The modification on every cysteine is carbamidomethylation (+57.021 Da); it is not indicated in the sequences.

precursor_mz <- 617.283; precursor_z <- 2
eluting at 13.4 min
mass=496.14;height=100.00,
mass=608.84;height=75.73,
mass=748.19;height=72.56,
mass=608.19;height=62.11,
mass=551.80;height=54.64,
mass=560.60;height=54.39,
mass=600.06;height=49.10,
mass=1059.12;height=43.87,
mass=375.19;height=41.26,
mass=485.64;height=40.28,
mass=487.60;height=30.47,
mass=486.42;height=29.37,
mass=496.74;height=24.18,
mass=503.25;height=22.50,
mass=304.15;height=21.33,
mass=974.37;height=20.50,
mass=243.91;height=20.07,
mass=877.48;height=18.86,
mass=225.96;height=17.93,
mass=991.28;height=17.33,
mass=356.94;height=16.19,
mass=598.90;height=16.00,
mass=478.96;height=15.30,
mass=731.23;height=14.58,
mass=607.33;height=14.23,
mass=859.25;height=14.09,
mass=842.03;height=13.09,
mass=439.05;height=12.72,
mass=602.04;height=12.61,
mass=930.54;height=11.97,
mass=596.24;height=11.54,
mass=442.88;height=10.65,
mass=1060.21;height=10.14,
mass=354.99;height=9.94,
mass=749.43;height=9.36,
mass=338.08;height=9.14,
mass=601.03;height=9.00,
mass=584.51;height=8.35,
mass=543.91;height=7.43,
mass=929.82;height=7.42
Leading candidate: (+42.01)-AENEMNKAER [99%]
Modified residues: acetylation on the N-terminus
Formula: C48H80N16O20S
Theoretical neutral mass: 1232.5456 Da
Share of listed intensity explained: 46%
Source protein: DNA gyrase subunit B (gyrB, A0A2T5IIJ3)
Position in protein: 2-11
Species: Trichococcus patagoniensis
Precursor neutral mass: 1232.551 Da
Stretches of unproven order: M5-N6, E9-R10
Peak annotations:
mass=496.14;height=100.00 = y8++,
mass=608.84;height=75.73 = ?,
mass=748.19;height=72.56 = y6,
mass=608.19;height=62.11 = prec-H2O++,
mass=551.80;height=54.64 = ?,
mass=560.60;height=54.39 = y9++,
mass=600.06;height=49.10 = ?,
mass=1059.12;height=43.87 = ?,
mass=375.19;height=41.26 = y3,
mass=485.64;height=40.28 = ?,
mass=487.60;height=30.47 = ?,
mass=486.42;height=29.37 = ?,
mass=496.74;height=24.18 = ?,
mass=503.25;height=22.50 = y4,
mass=304.15;height=21.33 = y2,
mass=974.37;height=20.50 = y8-NH3,
mass=243.91;height=20.07 = ?,
mass=877.48;height=18.86 = y7,
mass=225.96;height=17.93 = ?,
mass=991.28;height=17.33 = y8,
mass=356.94;height=16.19 = b3,
mass=598.90;height=16.00 = ?,
mass=478.96;height=15.30 = ?,
mass=731.23;height=14.58 = b6,
mass=607.33;height=14.23 = ?,
mass=859.25;height=14.09 = b7,
mass=842.03;height=13.09 = ?,
mass=439.05;height=12.72 = ?,
mass=602.04;height=12.61 = ?,
mass=930.54;height=11.97 = b8,
mass=596.24;height=11.54 = ?,
mass=442.88;height=10.65 = ?,
mass=1060.21;height=10.14 = ?,
mass=354.99;height=9.94 = ?,
mass=749.43;height=9.36 = ?,
mass=338.08;height=9.14 = ?,
mass=601.03;height=9.00 = ?,
mass=584.51;height=8.35 = ?,
mass=543.91;height=7.43 = ?,
mass=929.82;height=7.42 = ?

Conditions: organism=Trichococcus patagoniensis. Recorded for this sample: strain: DSM 18806T; material: cells; treatment: growth at 0 °C; extract: French press lysate, in-gel tryptic digest; fraction: gel slice b. The digest was prepared with trypsin. Peptides were fragmented with CID and the spectra were recorded on LTQ Orbitrap. Expect fragment mass errors of up to 0.5 m/z.